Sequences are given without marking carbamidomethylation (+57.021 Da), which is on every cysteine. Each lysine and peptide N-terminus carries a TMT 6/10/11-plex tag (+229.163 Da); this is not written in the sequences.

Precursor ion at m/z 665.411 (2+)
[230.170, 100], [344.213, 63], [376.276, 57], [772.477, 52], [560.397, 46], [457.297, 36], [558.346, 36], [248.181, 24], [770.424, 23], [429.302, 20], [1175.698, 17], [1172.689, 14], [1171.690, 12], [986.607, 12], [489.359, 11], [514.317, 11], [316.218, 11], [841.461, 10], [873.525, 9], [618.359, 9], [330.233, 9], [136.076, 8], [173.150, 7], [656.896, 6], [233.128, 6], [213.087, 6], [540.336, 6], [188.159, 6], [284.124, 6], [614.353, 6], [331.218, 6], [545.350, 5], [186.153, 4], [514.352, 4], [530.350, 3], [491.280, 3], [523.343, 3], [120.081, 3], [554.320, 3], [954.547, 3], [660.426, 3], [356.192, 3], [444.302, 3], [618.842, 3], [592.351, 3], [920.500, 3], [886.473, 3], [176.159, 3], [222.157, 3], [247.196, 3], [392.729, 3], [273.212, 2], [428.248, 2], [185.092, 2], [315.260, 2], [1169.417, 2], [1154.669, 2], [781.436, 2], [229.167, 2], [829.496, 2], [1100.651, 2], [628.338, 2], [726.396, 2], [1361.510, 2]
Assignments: 376.28 y1, 489.36 y2, 560.40 y3, 772.48 y5, 873.53 y6, 986.61 y7, 344.21 b1, 457.30 b2, 558.35 b3, 770.42 b5, 841.46 b6, 954.55 b7, 540.34 b3-18, 316.22 a1, 429.30 a2, 530.35 a3, 656.90 precursor-17(2+), 185.09 int. PD-28, 213.09 int. PD, 284.12 int. PDA, 230.17 whole tag
Ranking: {"NLTPDALK": 0.99}
Mods: only the fixed ones
Cleavages seen: 6 of 7
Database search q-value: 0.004
Protein: Calpain-1 catalytic subunit (CAPN1, P07384)
Location: 352-359
Organism: Homo sapiens
Specificity: one end was not made by the enzyme
Stretches of unproven order: P4-D5

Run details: Derived from Homo sapiens. Sample details: material: lung tissue; clinical group: never-smoker lung adenocarcinoma without EGFR or ALK alteration; extract: tryptic peptides, high-pH reversed-phase fraction, global proteome; fraction: 4. The protease here was trypsin. Acquired on Q Exactive with HCD.